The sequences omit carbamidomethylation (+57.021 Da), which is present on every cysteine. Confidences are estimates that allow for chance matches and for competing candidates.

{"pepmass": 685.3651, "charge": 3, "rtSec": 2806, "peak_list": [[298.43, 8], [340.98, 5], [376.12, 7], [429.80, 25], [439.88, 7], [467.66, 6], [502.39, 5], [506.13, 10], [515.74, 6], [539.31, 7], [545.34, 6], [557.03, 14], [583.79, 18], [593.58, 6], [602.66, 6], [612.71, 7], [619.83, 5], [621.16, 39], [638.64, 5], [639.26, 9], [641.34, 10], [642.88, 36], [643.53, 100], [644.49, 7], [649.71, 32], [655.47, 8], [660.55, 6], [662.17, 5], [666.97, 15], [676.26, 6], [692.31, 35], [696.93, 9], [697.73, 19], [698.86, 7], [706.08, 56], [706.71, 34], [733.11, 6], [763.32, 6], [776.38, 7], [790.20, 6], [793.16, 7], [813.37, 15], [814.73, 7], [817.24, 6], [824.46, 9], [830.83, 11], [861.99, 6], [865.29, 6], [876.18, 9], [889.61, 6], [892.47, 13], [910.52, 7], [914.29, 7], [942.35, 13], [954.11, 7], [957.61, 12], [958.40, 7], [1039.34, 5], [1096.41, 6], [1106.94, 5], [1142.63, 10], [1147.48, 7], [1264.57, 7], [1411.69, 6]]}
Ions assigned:
y7	643.53
b12(2+)	706.08
b10(2+)	621.16
b11(2+)	649.71
b12-NH3(2+) or b12-H2O(2+)	697.73
y9	813.37
b9(2+)	557.03
y10	942.35
y7+i	644.49
b14(2+)	790.20
y11(2+)	545.34
b12	1411.69
Assignment: SDIVHLNWFEGIPAGGTLK
Posterior probability: 90%
Other contenders: none
Precursor mass error: +5.0 ppm; Backbone bonds with an ion: 6 of 18; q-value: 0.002; Protein: Glycosyltransferase involved in cell wall biosynthesis (C8U37_10241, A0A2T5IQ42); Precursor neutral mass: 2053.073 Da; Residues the ladder does not order: S1-W8, P13-A14, G15-K19

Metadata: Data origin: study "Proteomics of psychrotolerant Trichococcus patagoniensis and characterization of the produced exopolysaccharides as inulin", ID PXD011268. This sample is of Trichococcus patagoniensis origin. Sample conditions: strain: DSM 18806T; material: cells; treatment: growth at 30 °C; extract: French press lysate, in-gel tryptic digest; fraction: gel slice b. Peptides were produced with trypsin as the protease. Instrument = LTQ Orbitrap; fragmentation = CID. The fragment scans are low resolution (about ±0.5 m/z).